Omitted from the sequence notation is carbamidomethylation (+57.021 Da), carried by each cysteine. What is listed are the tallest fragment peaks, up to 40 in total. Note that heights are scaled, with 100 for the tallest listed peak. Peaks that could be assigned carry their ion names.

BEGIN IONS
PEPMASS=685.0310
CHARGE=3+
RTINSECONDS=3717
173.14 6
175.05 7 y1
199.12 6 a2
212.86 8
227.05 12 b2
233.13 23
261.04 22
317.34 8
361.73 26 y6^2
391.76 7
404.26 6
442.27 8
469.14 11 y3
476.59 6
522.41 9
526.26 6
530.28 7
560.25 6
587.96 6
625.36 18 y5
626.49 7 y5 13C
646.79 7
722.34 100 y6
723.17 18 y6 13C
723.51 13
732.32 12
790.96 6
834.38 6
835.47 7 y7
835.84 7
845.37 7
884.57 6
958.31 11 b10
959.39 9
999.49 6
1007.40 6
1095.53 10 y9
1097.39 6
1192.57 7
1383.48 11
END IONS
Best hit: LLKGGSESGEPYIPGVFFR
Est. probability: 90%
Lower-ranked matches: none
Mods: none | Calculated monoisotopic mass: 2052.0680 Da | Bond coverage: 7 of 18 | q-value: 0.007 | Protein's organism: Homo sapiens | Measured neutral mass: 2052.071 Da

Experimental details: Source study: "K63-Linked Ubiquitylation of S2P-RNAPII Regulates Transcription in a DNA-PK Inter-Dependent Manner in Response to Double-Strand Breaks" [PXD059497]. Species sampled: Homo sapiens. Conditions of this sample: strain: U2OS; material: cell lysate immunoprecipitate; treatment: neocarzinostatin; time: 30 min; antibody: S2P-RNAPII; extract: immunoprecipitation, on-bead digestion. Proteins were cut into peptides with trypsin. Fragmentation: HCD; instrument: Orbitrap Fusion Lumos. Fragments were measured at unit resolution, so match them within 0.5 m/z.